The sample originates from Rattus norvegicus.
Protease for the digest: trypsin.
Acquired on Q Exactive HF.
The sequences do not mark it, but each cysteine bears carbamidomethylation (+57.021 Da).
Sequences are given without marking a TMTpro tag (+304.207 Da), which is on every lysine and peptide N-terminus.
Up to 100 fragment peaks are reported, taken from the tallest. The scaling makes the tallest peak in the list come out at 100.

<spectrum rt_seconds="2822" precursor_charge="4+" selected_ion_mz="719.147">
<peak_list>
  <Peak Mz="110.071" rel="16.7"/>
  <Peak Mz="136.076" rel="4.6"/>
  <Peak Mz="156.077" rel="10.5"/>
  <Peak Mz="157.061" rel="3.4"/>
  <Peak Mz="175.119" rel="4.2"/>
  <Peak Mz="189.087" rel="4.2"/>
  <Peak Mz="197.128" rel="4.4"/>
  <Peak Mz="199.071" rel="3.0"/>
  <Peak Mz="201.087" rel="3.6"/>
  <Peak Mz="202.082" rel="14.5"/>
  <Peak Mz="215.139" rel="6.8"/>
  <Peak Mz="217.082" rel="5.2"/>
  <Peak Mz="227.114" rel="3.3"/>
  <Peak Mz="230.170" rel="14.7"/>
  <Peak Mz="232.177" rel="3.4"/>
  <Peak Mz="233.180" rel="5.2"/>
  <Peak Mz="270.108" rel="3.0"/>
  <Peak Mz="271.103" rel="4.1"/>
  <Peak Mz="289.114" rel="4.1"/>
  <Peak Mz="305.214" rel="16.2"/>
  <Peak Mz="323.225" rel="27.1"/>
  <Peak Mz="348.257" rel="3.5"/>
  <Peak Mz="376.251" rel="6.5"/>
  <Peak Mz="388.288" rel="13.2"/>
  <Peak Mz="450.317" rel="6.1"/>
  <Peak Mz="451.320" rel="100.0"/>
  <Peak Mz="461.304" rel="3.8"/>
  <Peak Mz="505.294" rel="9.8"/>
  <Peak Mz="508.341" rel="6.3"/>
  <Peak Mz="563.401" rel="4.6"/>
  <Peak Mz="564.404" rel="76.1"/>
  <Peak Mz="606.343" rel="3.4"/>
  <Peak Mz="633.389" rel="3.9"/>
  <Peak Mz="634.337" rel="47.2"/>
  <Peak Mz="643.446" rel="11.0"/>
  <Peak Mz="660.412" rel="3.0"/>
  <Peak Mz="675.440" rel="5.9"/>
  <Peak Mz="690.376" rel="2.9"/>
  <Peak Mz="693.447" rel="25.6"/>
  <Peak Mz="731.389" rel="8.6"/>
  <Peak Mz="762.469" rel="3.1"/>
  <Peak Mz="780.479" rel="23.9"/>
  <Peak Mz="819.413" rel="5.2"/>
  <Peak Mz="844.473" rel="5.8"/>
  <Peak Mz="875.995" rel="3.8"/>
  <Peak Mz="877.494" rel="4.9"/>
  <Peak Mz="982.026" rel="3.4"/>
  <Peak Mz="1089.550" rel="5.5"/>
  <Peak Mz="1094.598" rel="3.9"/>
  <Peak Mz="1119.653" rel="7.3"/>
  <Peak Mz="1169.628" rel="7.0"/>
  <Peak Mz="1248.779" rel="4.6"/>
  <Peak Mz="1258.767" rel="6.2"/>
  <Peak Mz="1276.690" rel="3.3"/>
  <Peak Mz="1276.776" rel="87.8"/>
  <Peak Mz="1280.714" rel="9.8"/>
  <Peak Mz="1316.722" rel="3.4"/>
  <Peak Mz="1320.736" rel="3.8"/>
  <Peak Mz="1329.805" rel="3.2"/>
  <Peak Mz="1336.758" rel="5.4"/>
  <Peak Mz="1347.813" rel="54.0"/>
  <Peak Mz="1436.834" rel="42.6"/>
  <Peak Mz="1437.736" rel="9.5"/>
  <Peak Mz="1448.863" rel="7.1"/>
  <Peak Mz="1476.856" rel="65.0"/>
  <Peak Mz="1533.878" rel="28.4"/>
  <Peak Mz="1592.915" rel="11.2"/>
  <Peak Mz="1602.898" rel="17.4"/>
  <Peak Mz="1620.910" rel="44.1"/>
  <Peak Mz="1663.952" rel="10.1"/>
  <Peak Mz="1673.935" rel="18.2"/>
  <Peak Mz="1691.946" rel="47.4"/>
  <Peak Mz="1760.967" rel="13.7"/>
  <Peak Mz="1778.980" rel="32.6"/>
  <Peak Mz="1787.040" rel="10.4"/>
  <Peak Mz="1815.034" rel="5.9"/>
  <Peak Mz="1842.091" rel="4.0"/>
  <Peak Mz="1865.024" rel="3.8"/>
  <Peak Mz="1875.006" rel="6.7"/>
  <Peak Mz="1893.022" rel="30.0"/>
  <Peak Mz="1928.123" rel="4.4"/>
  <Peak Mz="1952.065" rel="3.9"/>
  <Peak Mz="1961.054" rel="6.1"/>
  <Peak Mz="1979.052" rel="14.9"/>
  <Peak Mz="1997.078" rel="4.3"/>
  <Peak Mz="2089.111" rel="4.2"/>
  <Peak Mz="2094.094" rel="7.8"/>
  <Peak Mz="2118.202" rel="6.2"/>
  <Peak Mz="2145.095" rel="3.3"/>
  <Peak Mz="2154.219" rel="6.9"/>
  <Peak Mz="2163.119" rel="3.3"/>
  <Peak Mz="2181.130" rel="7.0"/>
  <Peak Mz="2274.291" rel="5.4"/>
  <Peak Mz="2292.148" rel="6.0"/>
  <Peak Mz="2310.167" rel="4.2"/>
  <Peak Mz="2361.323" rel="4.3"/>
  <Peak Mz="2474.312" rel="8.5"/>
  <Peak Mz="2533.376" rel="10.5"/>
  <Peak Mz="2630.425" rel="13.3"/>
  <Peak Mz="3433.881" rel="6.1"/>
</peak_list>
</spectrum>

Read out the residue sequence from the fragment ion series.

Precursor: m/z 719.147; charge: 4+; neutral mass: 2872.559 Da.

y series, read from the C-terminus, starting from water plus a proton (19.018):
y1 451.320: +432.302 = K(+304.21)
y2 564.404: +113.084 = L/I
y3 693.447: +129.043 = E
y4 780.479: +87.032 = S
Interval from the last y ion to the full peptide (MH+): 2093.09 = unidentified residues

Here is the b series, read from the N-terminus and starting from a proton (1.007):
b1 376.251: +375.244 = A with the terminal +304.21
b2 505.294: +129.043 = E
b3 634.337: +129.043 = E
b4 731.389: +97.052 = P
b5 844.473: +113.084 = L/I
b6 1276.776: +432.303 = K(+304.21)
b7 1347.813: +71.037 = A
b8 1476.856: +129.043 = E
b9 1533.878: +57.022 = G
b10 1620.910: +87.032 = S
b11 1691.946: +71.036 = A
b12 1778.980: +87.034 = S
b13 1893.022: +114.042 = N
b15 2094.094: +201.072 = a mass that would fit N + S
b16 2181.130: +87.036 = S
b17 2310.167: +129.037 = E
Remaining mass between the last b ion and MH+ - H2O: 545.39 = a mass that would fit K(+304.21) + L/I

These steps get as far as AEEPLKAEGSASN[201.072 Da]SELK, leaving the gaps open. I and L are not distinguished.

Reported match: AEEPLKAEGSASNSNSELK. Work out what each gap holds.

The gap of 201.072 is SN, calculated 201.075.
The whole peptide comes to 2872.560 Da, against 2872.559 measured.

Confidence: high
Peak identities: {"189.087": "internal-SE-CO", "199.071": "internal-SE-H2O", "201.087": "internal-AE", "202.082": "internal-SN", "217.082": "internal-SE", "271.103": "internal-SNS-H2O", "289.114": "internal-SNS", "305.214": "cleaved tag", "348.257": "a1", "376.251": "b1", "451.320": "y1", "505.294": "b2", "564.404": "y2", "606.343": "a3", "633.389": "internal-KAE", "634.337": "b3", "643.446": "internal-PLK", "675.440": "y3-H2O", "693.447": "y3", "731.389": "b4", "762.469": "y4-H2O", "780.479": "y4", "844.473": "b5", "877.494": "y5-NH3", "982.026": "b14-NH3++", "1248.779": "a6", "1258.767": "b6-H2O", "1276.776": "b6", "1329.805": "b7-H2O", "1347.813": "b7", "1448.863": "a8", "1476.856": "b8", "1533.878": "b9", "1592.915": "a10", "1602.898": "b10-H2O", "1620.910": "b10", "1663.952": "a11", "1673.935": "b11-H2O", "1691.946": "b11", "1760.967": "b12-H2O", "1778.980": "b12", "1865.024": "a13", "1875.006": "b13-H2O", "1893.022": "b13", "2094.094": "b15", "2163.119": "b16-H2O", "2181.130": "b16", "2292.148": "b17-H2O", "2310.167": "b17"}